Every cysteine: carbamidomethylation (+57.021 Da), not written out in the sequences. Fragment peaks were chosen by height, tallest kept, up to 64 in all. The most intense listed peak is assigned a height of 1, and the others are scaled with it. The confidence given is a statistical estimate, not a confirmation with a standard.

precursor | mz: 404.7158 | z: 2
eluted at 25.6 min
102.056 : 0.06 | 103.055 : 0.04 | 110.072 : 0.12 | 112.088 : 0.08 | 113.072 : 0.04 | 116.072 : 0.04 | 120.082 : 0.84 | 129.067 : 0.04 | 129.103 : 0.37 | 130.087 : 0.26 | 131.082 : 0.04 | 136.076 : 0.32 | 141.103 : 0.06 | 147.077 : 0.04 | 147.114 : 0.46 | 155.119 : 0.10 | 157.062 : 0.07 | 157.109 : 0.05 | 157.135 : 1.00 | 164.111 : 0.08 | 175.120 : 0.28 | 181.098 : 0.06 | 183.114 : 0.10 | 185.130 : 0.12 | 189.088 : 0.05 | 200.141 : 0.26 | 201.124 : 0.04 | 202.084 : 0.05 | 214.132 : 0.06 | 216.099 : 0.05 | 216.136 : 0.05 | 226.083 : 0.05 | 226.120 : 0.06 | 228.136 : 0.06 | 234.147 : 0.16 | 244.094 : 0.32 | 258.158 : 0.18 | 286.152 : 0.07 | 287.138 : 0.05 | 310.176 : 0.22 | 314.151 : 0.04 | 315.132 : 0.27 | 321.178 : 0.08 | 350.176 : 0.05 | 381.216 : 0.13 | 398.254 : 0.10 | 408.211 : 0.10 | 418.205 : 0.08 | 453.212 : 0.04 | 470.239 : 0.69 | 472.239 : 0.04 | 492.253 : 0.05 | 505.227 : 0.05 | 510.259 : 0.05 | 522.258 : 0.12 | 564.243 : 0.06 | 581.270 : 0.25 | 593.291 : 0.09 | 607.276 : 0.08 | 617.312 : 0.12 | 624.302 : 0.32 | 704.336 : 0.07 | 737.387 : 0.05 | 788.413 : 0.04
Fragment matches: 157.135 -> a2, 120.082 -> F immonium, 147.114 -> y1, 129.103 -> y1-18, 624.302 -> y5, 130.087 -> y1-17, 234.147 -> y2, 381.216 -> y3, 185.130 -> b2, 607.276 -> y5-17, 102.056 -> E immonium, 216.136 -> y2-18, 510.259 -> y4, 737.387 -> y6, 492.253 -> y4-18
Call: ALNEFSK
Confidence: 0.99
PTMs: none
Formula: C36H57N9O12
Calculated monoisotopic mass: 807.4127 Da
Precursor error: +5.4 ppm
Explained intensity: 43%
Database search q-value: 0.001
From protein: Replication termination factor 2 (CAALFM_C105800CA, Q5AA12)
Protein positions: 136-142

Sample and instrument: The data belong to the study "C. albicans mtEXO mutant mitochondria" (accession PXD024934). The sample is from Candida albicans. Recorded for this sample: material: isolated mitochondria; extract: FASP trypsin digest. Proteolytic enzyme: trypsin. MS instrument: LTQ Orbitrap Elite | fragmentation: HCD.